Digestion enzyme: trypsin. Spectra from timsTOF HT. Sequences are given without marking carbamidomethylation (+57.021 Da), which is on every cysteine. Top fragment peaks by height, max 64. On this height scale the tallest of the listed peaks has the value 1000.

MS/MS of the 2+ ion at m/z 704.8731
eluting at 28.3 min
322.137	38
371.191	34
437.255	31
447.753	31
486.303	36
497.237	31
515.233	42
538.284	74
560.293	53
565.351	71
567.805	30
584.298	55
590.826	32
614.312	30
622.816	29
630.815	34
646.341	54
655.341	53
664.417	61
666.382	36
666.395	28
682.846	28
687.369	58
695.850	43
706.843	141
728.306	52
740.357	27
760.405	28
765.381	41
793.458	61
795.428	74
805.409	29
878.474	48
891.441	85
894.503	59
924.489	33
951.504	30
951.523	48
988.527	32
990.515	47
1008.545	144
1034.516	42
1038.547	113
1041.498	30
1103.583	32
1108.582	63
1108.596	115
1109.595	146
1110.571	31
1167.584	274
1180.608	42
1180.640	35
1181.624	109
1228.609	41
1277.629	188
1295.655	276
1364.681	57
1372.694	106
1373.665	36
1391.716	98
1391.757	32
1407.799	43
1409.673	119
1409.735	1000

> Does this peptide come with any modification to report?
Yes, specifically deamidation on Q7.

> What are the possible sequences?
IQESGVQ[Deamidated]KYIDK
Match probability: 99%

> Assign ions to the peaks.
b3 371.191, y7²⁺ 447.753, b5-H2O 497.237, y4 538.284, y10²⁺ 584.298, b6 614.312, b11-H2O²⁺ 622.816, y5 666.382, y6 795.428, y7 894.503, y8 951.523, b9 1034.516, y9 1038.547, y10 1167.584, y11-H2O 1277.629, y11 1295.655

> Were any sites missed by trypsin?
The sequence shows 1: after K8.

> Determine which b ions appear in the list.
b3, b6 and b9.

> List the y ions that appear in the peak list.
y4, y5, y6, y7, y8, y9, y10 and y11.